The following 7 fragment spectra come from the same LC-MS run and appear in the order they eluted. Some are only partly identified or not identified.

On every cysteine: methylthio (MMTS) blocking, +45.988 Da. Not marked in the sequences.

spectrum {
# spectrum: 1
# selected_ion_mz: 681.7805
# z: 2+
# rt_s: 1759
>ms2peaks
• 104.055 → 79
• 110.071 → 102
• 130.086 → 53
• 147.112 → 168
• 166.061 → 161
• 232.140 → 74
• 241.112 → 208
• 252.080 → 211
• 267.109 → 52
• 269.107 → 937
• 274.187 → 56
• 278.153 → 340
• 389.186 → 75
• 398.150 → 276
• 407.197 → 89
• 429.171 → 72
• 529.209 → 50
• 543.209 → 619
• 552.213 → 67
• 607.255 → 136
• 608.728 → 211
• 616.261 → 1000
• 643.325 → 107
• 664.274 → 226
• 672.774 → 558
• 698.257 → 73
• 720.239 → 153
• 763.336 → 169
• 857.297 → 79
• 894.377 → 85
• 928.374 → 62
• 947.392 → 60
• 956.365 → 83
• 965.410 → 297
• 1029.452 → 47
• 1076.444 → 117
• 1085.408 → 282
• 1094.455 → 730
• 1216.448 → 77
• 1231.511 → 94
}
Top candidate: MHEANDHVEMK, carrying a sodium ion in place of a proton (+21.982 Da) at an undetermined site
Probability: 90%
Peak annotations: 616.261 is y(10)++ | 269.107 is b(2) | 1094.455 is y(9) | 543.209 is b(9)++ | 672.774 is prec-H2O++ | 278.153 is y(2) | 965.410 is y(8) | 1085.408 is b(9) | 398.150 is b(3) | 608.728 is b(10)++ | 241.112 is a(2) | 147.112 is y(1) | 720.239 is b(6) | 607.255 is y(10)-H2O++ | 1076.444 is y(9)-H2O | 643.325 is y(5) | 110.071 is H immonium | 1231.511 is y(10) | 407.197 is y(3) | 894.377 is y(7) | 956.365 is b(8) | 857.297 is b(7) | 104.055 is M immonium | 1216.448 is b(10) | 389.186 is y(3)-H2O | 928.374 is a(8) | 130.086 is y(1)-NH3 | 267.109 is internal HE

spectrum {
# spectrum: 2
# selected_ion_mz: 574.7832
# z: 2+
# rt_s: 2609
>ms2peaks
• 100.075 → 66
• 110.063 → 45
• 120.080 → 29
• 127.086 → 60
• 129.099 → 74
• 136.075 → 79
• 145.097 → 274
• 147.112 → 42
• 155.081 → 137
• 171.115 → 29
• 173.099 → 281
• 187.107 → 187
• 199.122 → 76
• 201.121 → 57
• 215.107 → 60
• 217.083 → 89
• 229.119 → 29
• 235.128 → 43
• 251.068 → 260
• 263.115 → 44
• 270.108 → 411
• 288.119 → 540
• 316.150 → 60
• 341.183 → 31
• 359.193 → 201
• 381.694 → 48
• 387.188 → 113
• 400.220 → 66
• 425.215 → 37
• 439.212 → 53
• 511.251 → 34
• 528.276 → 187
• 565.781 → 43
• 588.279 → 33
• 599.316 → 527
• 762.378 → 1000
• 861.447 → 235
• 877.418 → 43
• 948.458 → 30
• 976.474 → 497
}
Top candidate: ATDVYAQN(-nh3)GVK
Probability: 65%
Alternative assignments: ATDVYAQ(-nh3)NGVK, 5%; something else, 30%
Positional isomers that this scan does not fully resolve.
Peak annotations, assuming the first: 762.378 is y(7) | 288.119 is b(3) | 599.316 is y(6) | 976.474 is y(9) | 270.108 is b(3)-H2O | 145.097 is a(2) | 861.447 is y(8) | 359.193 is a(4) | 528.276 is y(5) | 155.081 is b(2)-H2O | 387.188 is b(4) | 217.083 is internal TD | 136.075 is Y immonium | 400.220 is y(4) | 316.150 is internal TDV | 381.694 is y(7)++ | 565.781 is prec-H2O++ | 147.112 is y(1) | 511.251 is y(5)-NH3

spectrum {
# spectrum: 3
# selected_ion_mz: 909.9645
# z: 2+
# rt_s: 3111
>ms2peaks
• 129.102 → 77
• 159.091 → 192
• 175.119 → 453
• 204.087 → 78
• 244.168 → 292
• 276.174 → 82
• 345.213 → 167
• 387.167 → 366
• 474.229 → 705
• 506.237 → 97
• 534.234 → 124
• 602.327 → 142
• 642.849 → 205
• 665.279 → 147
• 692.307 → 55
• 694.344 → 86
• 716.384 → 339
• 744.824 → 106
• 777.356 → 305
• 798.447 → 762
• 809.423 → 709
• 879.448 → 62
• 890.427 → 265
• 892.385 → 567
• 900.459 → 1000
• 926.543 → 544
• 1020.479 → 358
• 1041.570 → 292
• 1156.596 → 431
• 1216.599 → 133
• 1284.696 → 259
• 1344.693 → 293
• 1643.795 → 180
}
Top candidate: AEWFKDDKPVKPSDR as its M+1 isotope
Probability: 99%
Peak annotations: 900.459 is prec-H2O++ | 798.447 is y(7) | 809.423 is y(13)++ | 474.229 is y(4) | 892.385 is b(7) | 926.543 is y(8) | 175.119 is y(1) | 1156.596 is y(10) | 387.167 is b(3) | 1020.479 is b(8) | 716.384 is y(12)++ | 777.356 is b(6) | 1344.693 is b(11) | 1041.570 is y(9) | 1284.696 is y(11) | 642.849 is y(11)++ | 159.091 is W immonium | 1643.795 is b(14) | 602.327 is y(5) | 1216.599 is b(10) | 534.234 is b(4) | 506.237 is a(4)

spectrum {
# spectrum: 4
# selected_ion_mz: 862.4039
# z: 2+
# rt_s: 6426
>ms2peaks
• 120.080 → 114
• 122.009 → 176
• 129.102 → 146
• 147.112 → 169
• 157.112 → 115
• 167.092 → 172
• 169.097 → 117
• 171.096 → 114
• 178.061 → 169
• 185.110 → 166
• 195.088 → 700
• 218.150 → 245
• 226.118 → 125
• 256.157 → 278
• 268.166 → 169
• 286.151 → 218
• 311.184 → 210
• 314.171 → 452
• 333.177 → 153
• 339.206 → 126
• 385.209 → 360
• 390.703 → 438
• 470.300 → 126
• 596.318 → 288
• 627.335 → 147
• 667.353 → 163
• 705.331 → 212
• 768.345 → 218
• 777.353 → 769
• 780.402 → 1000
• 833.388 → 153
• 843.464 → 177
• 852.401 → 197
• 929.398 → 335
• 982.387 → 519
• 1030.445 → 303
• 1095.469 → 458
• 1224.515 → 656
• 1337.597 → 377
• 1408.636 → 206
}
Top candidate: VDVALEICQYHTER as its M+2 isotope
Probability: 99%
Peak annotations: 1224.515 is y(9) | 982.387 is y(7) | 1095.469 is y(8) | 314.171 is b(3) | 1337.597 is y(10) | 385.209 is b(4) | 286.151 is y(2)-H2O | 705.331 is y(5) | 1408.636 is y(11) | 852.401 is prec-H2O++ | 833.388 is y(6) | 627.335 is b(6)

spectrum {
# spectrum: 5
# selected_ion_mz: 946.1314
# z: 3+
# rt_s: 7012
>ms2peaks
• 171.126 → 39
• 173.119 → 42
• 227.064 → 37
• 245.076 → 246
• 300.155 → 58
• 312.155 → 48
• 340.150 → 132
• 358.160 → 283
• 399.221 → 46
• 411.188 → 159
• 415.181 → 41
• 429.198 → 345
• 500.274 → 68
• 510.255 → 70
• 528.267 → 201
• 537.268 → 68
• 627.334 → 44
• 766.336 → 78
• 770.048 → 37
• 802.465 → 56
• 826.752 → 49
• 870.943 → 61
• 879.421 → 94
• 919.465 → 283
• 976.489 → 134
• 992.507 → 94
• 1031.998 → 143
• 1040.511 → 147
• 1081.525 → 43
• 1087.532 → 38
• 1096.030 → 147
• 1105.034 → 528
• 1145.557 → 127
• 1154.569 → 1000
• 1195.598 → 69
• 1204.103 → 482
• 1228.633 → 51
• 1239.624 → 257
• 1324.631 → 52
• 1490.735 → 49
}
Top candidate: EDLAVVEQNPHLFDHVIINDNFEK as its M+1 isotope
Probability: 90%
Peak annotations: 1154.569 is y(19)++ | 1105.034 is y(18)++ | 1204.103 is y(20)++ | 429.198 is b(4) | 358.160 is b(3) | 919.465 is y(15)++ | 1239.624 is y(21)++ | 245.076 is b(2) | 528.267 is b(5) | 411.188 is b(4)-H2O | 1096.030 is y(18)-H2O++ | 1040.511 is y(17)++ | 1031.998 is y(17)-NH3++ | 976.489 is y(16)++ | 340.150 is b(3)-H2O | 1145.557 is y(19)-H2O++ | 992.507 is y(8) | 879.421 is y(7) | 766.336 is y(6) | 510.255 is b(5)-H2O | 1195.598 is y(20)-NH3++ | 500.274 is a(5) | 537.268 is y(4) | 870.943 is y(14)++ | 300.155 is internal DLA | 1228.633 is y(10) | 1490.735 is y(12) | 826.752 is y(21)+++ | 399.221 is internal DLAV | 627.334 is b(6) | 227.064 is b(2)-H2O

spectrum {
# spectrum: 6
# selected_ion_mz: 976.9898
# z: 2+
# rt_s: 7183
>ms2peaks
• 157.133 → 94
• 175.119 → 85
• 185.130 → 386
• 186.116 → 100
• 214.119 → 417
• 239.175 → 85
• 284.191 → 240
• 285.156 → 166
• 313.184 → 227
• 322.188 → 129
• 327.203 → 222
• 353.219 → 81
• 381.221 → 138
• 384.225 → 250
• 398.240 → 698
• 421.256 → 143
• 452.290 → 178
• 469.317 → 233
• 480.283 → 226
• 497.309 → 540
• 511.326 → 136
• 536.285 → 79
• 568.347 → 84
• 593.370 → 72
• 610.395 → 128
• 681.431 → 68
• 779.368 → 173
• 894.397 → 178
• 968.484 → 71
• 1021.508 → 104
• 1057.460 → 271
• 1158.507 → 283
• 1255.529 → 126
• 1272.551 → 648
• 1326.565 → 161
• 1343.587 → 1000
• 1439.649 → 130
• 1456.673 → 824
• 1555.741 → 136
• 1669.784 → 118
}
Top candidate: LAVNVLANTYDNEDVFR
Probability: 99%
Peak annotations: 1343.587 is y(11) | 1456.673 is y(12) | 398.240 is b(4) | 1272.551 is y(10) | 497.309 is b(5) | 214.119 is internal VN | 185.130 is b(2) | 1158.507 is y(9) | 1057.460 is y(8) | 384.225 is internal AVNV | 469.317 is a(5) | 480.283 is b(5)-NH3 | 327.203 is internal NVL | 894.397 is y(7) | 779.368 is y(6) | 285.156 is internal AVN | 1326.565 is y(11)-NH3 | 421.256 is y(3) | 1555.741 is y(13) | 1439.649 is y(12)-NH3 | 322.188 is y(2) | 610.395 is b(6) | 1255.529 is y(10)-NH3 | 1669.784 is y(14) | 157.133 is a(2) | 175.119 is y(1) | 536.285 is y(4) | 593.370 is b(6)-NH3 | 968.484 is prec-NH3++ | 681.431 is b(7)

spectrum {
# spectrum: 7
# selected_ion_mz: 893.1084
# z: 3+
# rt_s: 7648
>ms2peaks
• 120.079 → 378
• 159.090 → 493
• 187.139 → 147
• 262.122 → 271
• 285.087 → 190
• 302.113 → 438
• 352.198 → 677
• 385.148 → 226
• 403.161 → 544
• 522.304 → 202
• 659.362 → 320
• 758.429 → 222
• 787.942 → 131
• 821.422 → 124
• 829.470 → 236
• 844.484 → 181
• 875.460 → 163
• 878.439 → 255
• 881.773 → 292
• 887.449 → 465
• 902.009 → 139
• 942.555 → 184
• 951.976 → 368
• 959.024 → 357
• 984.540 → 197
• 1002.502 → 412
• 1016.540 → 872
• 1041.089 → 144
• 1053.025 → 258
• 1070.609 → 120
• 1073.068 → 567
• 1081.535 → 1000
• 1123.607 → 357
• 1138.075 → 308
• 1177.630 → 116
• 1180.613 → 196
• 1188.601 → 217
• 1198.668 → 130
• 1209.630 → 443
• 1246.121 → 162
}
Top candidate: WDTLGTTFNDEAQQQLAVHGLPHV
Probability: 99%
Peak annotations: 1081.535 is y(20)++ | 352.198 is y(3) | 403.161 is b(3) | 159.090 is W immonium | 302.113 is b(2) | 1002.502 is y(18)++ | 120.079 is F immonium | 951.976 is y(17)++ | 659.362 is y(6) | 1138.075 is y(21)++ | 1053.025 is y(19)++ | 878.439 is y(16)++ | 829.470 is y(8) | 385.148 is b(3)-H2O | 758.429 is y(7) | 1188.601 is y(22)++ | 522.304 is y(5) | 942.555 is y(9) | 1246.121 is y(23)++ | 1198.668 is y(11) | 821.422 is y(15)++ | 1070.609 is y(10)

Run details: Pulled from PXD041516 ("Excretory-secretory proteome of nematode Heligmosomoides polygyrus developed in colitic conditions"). Sample organism: Heligmosomoides polygyrus bakeri. L4 larvae collected 6 days post infection, cultured in vitro by sex; excretory-secretory proteins trypsin digested; LC-MS/MS on LTQ Orbitrap Elite (HCD); Mascot search against NCBInr Nematoda. The proteins had been digested by trypsin. Run on LTQ Orbitrap Elite.